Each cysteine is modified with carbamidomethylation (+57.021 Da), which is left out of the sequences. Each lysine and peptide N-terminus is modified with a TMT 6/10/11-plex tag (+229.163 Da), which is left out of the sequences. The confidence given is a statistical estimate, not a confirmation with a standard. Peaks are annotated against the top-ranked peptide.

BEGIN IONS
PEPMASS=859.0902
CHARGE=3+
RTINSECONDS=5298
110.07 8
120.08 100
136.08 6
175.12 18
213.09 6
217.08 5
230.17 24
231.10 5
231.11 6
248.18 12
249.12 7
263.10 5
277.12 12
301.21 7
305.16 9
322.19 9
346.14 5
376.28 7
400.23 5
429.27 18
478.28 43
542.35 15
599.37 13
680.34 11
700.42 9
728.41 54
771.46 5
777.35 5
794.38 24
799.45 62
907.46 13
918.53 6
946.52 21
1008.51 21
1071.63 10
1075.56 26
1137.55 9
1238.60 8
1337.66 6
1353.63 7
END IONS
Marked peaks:
  175.12 y_1
  322.19 y_2
  478.28 y_4
  680.34 y_6
  794.38 y_7
  907.46 y_8
  1008.51 y_9
  1137.55 y_10
  1238.60 y_11
  1353.63 y_12
  301.21 b_1
  429.27 b_2
  542.35 b_3
  599.37 b_4
  728.41 b_5
  799.45 b_6
  946.52 b_7
  1075.56 b_8
  1337.66 b_10
  305.16 y_2-NH3
  777.35 y_7-NH3
  700.42 a_5
  771.46 a_6
  918.53 a_7
  213.09 internal TE-H2O
  217.08 internal DT
  231.10 internal TE
  249.12 internal FE-CO
  263.10 internal FD
  277.12 internal FE
  120.08 Imm-F
  230.17 cleaved tag
First choice: AQLGEAFEFDTETLNSDGVFR
Certainty: 0.99
Modified residues: only the fixed ones; Chemical formula: C111[13C]4H172N27[15N]O39; Calculated mass: 2574.2441 Da; Error: +1.8 ppm; Cleavages seen: 18 of 20; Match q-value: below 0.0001; Protein's organism: Synechococcus elongatus; Residues the ladder does not order: S16-D17, G18-V19

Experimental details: Derived from Synechococcus elongatus PCC 7942 = FACHB-805. The study installs and optimizes an orthogonal degron system for inducible, controlled protein degradation in the cyanobacterium Synechococcus elongatus PCC 7942. Proteome-wide effects were assessed by TMT-labelled quantitative proteomics comparing uninduced cultures with cultures induced for 2 h and 4 h, three replicates each, all multiplexed in one run. Sample conditions: strain: PCC 7942; method: TMT labelling, nanoLC-MS/MS Q Exactive HF-X, HCD DDA; mixed conditions: uninduced, 2 h induced, 4 h induced degron system (3 replicates each). Proteolysis was carried out with trypsin.